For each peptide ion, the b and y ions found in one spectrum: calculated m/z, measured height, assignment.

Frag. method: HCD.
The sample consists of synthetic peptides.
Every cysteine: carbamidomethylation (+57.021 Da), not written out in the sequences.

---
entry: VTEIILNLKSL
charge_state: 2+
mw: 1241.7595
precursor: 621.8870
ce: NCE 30
peak_mz: [132.102,201.123,219.134,330.166,347.229,400.766,443.250,460.313,521.829,556.334,572.353,574.356,669.418,687.440,800.524,896.545,913.608,1024.640,1042.651,1111.672,1143.698]
intensity: [16,90,56,84,59,2,70,27,2,43,4,57,27,100,98,12,51,9,65,6,23]
annotation: ["y1","b2","y2","b3","y3","y7^2","b4","y4","y9^2","b5","y10^2","y5","b6","y6","y7","b8","y8","b9","y9","b10","y10"]

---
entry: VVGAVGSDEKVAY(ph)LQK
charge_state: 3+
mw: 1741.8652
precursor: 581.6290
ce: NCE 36
peak_mz: [147.113,199.144,256.166,275.171,327.203,388.255,465.246,529.768,587.281,630.797,631.285,659.308,702.322,708.842,744.361,772.871,801.391,822.406,929.486,1058.528,1173.555,1260.587,1317.609]
intensity: [62,84,40,31,19,31,9,10,8,12,46,75,88,48,26,100,77,17,29,19,19,13,42]
annotation: ["y1","b2","b3","y2","b4","y3","y7^2","y8^2","y9^2","y10^2","y4","y11^2","y5","y12^2","y13^2","y14^2","y6","y15^2","y7","y8","y9","y10","y11"]

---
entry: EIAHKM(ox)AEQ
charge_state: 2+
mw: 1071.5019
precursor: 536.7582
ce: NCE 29
peak_mz: [147.076,226.119,243.134,276.119,380.176,415.695,451.230,463.724,472.237,579.325,622.286,759.345,797.397,830.383,926.440]
intensity: [33,100,6,1,6,19,2,12,5,2,5,5,1,22,7]
annotation: ["y1","b4^2","b2","y2","y6^2","y7^2","b4","b8^2","y8^2","b5","y5","y6","b7","y7","b8"]

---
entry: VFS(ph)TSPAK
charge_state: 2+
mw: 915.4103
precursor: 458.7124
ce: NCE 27
peak_mz: [147.113,218.150,247.144,315.203,402.235,409.178,414.142,503.282,670.281,699.275,817.349]
intensity: [35,7,34,35,16,51,7,25,100,10,39]
annotation: ["y1","y2","b2","y3","y4","y7^2","b3","y5","y6","b6","y7"]

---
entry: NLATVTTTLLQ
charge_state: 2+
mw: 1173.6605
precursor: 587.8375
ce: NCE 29
peak_mz: [147.076,228.134,260.160,299.171,400.219,600.335,802.430,915.515]
intensity: [80,100,25,31,22,16,25,24]
annotation: ["y1","b2","y2","b3","b4","b6","b8","b9"]

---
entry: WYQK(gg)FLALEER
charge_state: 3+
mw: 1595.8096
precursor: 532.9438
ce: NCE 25
peak_mz: [175.119,273.648,304.162,309.166,350.150,360.677,365.708,433.204,434.211,478.208,490.753,526.272,546.288,560.311,617.325,624.341,705.872,720.346,730.409,867.415,877.478,980.499,1051.536]
intensity: [4,5,9,7,9,2,3,32,10,6,7,6,51,6,100,7,8,4,28,16,9,5,6]
annotation: ["y1","y4^2","y2","y5^2","b2","b4^2","y6^2","y3","b5^2","b3","b6^2","b7^2","y4","y8^2","y5","y9^2","y10^2","b4","y6","b5","y7","b6","b7"]

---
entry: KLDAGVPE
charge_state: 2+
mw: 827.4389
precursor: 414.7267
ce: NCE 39
peak_mz: [148.060,242.186,245.113,357.213,428.250,485.272,584.340]
intensity: [14,3,100,5,3,8,8]
annotation: ["y1","b2","y2","b3","b4","b5","b6"]

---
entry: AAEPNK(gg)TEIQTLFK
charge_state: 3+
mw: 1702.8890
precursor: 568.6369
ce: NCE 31
peak_mz: [143.081,147.113,272.124,294.181,375.231,407.265,490.277,508.313,611.346,636.372,668.367,716.893,725.358,749.456,779.399,781.415,816.933,878.498,955.448,979.546,1221.684]
intensity: [42,8,13,16,2,6,1,16,4,19,6,100,2,22,7,3,2,17,4,16,3]
annotation: ["b2","y1","b3","y2","y6^2","y3","y8^2","y4","y9^2","y5","y10^2","y11^2","b6","y6","b13^2","y12^2","y13^2","y7","b8","y8","y9"]

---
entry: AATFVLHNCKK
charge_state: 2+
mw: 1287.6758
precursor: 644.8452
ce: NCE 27
peak_mz: [143.081,147.113,244.129,275.208,391.198,400.216,435.238,449.750,490.266,523.284,549.281,571.792,573.808,603.350,609.327,686.340,740.409,799.424,854.452,898.493,1014.483,1045.561,1142.578,1146.609]
intensity: [16,31,34,9,23,7,12,15,28,47,46,12,93,10,25,86,18,100,7,56,11,29,26,15]
annotation: ["b2","y1","b3","y2","b4","y6^2","y3","y7^2","b5","y8^2","y4","b10^2","y9^2","b6","y10^2","y5","b7","y6","b8","y7","b9","y8","b10","y9"]

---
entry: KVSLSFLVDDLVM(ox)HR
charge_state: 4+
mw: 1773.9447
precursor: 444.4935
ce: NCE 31
peak_mz: [175.119,228.171,279.644,312.178,315.203,334.168,336.187,371.862,393.700,428.287,451.213,459.213,495.287,500.748,515.319,557.290,558.282,609.342,630.824,662.387,671.366,775.471,786.393,901.420,1000.488]
intensity: [23,5,6,23,8,1,21,2,31,21,80,47,7,100,40,30,52,2,5,69,19,14,22,45,7]
annotation: ["y1","b2","y4^2","y2","b3","y8^3","y5^2","y9^3","y6^2","b4","y7^2","y3","b9^2","y8^2","b5","y9^2","y4","b11^2","y10^2","b6","y5","b7","y6","y7","y8"]

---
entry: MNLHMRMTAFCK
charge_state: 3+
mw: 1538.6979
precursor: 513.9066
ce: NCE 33
peak_mz: [147.113,246.091,307.143,359.175,392.191,454.212,457.223,457.712,496.234,508.235,522.743,525.249,543.754,591.272,617.288,626.297,647.815,704.836,757.337,783.375,913.438,1044.479,1086.500,1181.538,1233.569]
intensity: [49,49,49,3,7,15,11,6,5,28,42,9,11,100,4,8,61,72,4,1,4,9,6,3,4]
annotation: ["y1","b2","y2","b3","b6^2","y3","y7^2","b7^2","b4","b8^2","y8^2","y4","b9^2","y9^2","b10^2","y5","y10^2","y11^2","y6","b6","y7","y8","b9","y9","b10"]

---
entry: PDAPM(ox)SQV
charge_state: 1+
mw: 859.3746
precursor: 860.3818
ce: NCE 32
peak_mz: [213.087,284.124,333.177,381.177,528.212,577.265,615.244,648.302,743.303]
intensity: [8,16,5,6,13,100,10,17,21]
annotation: ["b2","b3","y3","b4","b5","y5","b6","y6","b7"]

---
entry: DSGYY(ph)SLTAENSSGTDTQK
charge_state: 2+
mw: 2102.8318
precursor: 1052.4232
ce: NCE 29
peak_mz: [260.088,376.219,423.151,491.246,649.315,666.181,736.347,823.379,937.422,967.344,1066.465,1137.502,1238.550,1351.634,1438.666]
intensity: [9,20,10,7,22,29,19,27,48,8,61,69,100,11,37]
annotation: ["b3","y3","b4","y4","y6","b5","y7","y8","y9","b8","y10","y11","y12","y13","y14"]

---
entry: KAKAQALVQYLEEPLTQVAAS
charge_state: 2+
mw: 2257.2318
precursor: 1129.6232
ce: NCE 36
peak_mz: [106.050,177.087,200.139,248.124,328.234,347.193,475.251,527.330,576.299,598.367,607.866,672.388,711.451,736.909,785.435,786.436,810.520,841.977,892.501,915.478,938.578,956.531,1006.065,1041.583,1101.641,1214.726,1343.768,1472.811]
intensity: [3,20,41,7,27,13,13,28,8,45,11,21,80,39,23,42,100,17,21,4,52,25,15,7,35,34,23,23]
annotation: ["y1","y2","b2","y3","b3","y4","y5","b5","y6","b6","b11^2","b12^2","b7","b13^2","b14^2","y8","b8","b15^2","b16^2","y9","b9","b17^2","b18^2","b19^2","b10","b11","b12","b13"]